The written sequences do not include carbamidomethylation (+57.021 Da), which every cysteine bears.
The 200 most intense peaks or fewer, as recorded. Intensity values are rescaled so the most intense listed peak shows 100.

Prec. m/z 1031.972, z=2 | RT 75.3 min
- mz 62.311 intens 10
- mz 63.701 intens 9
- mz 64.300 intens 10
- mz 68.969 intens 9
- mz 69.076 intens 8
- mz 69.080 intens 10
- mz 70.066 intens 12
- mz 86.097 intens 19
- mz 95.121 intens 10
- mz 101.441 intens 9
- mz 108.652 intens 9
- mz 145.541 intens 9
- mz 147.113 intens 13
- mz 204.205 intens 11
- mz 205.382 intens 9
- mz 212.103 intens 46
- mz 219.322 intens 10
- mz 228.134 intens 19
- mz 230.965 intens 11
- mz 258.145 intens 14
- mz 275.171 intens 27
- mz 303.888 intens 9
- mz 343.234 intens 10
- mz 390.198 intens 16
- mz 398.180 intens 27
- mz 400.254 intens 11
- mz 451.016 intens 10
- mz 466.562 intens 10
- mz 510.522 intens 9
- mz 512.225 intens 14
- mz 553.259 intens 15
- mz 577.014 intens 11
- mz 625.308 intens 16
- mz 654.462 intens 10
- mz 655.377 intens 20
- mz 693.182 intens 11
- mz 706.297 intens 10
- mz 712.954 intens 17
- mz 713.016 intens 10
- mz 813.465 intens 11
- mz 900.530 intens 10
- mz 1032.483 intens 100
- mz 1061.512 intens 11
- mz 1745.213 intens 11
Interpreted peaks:
  275.171 y_2
  398.180 internal-PNW
  86.097 imm L/I
  228.134 b_2
  390.198 y_3
  625.308 b_5
  553.259 y_4
  512.225 internal-NPNW
  258.145 y_2-NH3
  147.113 y_1
  70.066 imm P
Proposed sequence: INPNWNEPTSDEIYDQK [0.90]
Mods: none
Calculated mass: 2061.9280 Da
Intensity explained: 29%
Backbone bonds with an ion: 6 of 16
Order not shown by the fragments: I1-N2, P3-W5, N6-I13

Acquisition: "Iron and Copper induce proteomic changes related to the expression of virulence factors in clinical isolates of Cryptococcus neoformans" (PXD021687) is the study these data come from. The biological source of the sample is Cryptococcus neoformans VNI. Sample details: strain: clinical isolate 2807 (VNI); material: cytoplasmic protein extract of yeast cells; medium: minimal medium. The proteins underwent trypsin digestion. Data acquired on Q Exactive HF.